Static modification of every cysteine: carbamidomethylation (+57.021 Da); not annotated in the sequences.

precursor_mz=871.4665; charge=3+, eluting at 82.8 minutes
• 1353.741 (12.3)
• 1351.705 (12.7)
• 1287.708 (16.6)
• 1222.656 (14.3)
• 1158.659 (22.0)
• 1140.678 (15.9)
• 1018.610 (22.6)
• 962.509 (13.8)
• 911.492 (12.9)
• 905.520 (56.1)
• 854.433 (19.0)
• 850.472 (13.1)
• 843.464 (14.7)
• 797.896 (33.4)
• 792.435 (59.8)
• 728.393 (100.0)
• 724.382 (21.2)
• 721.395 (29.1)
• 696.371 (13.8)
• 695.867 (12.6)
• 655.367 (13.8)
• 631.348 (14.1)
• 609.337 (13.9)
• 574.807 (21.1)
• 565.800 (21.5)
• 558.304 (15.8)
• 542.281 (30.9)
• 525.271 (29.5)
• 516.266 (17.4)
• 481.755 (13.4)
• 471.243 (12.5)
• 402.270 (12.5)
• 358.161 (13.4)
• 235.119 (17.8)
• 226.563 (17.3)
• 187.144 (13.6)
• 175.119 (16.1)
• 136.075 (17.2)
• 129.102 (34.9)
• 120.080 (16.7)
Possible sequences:
- TLLERDPHSVLEGM(ox)IIAAYAIGAR (prob. 0.99)
PTMs: oxidation on M14
Formula: C115H190N32O35S
Calculated monoisotopic mass: 2611.3792 Da
Error: -0.6 ppm
Matched intensity: 71%
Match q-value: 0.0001
Source protein: NADH:ubiquinone oxidoreductase, NADH-binding (51 kD) subunit (Ferpe_0861, H9UBT2)
Position in protein: 244-267
Taxon: Fervidobacterium pennivorans
Order taken from the database: T1-D6, P7-H8, A18-A23
Ions assigned:
  728.393 b6
  792.435 y8
  905.520 y9
  797.896 b14(2+)
  525.271 b9(2+)
  721.395 y7
  1018.610 y10
  1158.659 y12-CH4SO
  565.800 b10-H2O(2+)
  724.382 b13(2+)
  574.807 b10(2+)
  854.433 b15(2+)
  235.119 internal PH
  516.266 b9-H2O(2+)
  136.075 Y immonium
  1287.708 y13-CH4SO
  175.119 y1
  1222.656 y12
  631.348 b11(2+)
  696.371 b12(2+) isotope
  962.509 b8
  187.144 a2
  481.755 b8(2+)
  1351.705 y13
  695.867 b12(2+)

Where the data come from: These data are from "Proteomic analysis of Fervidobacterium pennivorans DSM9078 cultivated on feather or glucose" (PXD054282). Organism(s): Fervidobacterium pennivorans DSM 9078. The sample: strain: DSM 9078; genome: CP003260. Proteins were subjected to digestion with trypsin. Spectra from Orbitrap Exploris 480.